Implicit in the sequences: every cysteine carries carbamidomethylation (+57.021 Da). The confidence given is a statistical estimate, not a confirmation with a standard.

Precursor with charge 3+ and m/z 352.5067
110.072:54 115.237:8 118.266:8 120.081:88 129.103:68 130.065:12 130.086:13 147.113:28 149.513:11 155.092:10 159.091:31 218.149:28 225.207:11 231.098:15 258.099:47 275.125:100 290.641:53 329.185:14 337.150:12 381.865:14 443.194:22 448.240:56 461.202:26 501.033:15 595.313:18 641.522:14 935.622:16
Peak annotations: y1 = 147.113; y2 = 218.149; y4 = 448.240; y5 = 595.313; b2 = 275.125; b3 = 461.202; y1-H2O = 129.103; y1-NH3 = 130.086; y3-H2O = 329.185; b3-H2O = 443.194; internal TE = 231.098; immonium H = 110.072; immonium F = 120.081; immonium W = 159.091
Peptide: HHWFTEAK (0.99)
Formula: C50H66N14O12 | Mass error: -0.2 ppm | Explained intensity: 71% | Protein's organism: Homo sapiens | Measured neutral mass: 1054.498 Da | Stretches of unproven order: T5-E6

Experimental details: Sample origin: Homo sapiens. The peptides come from proteins digested with trypsin. For these spectra the fragmentation method was HCD.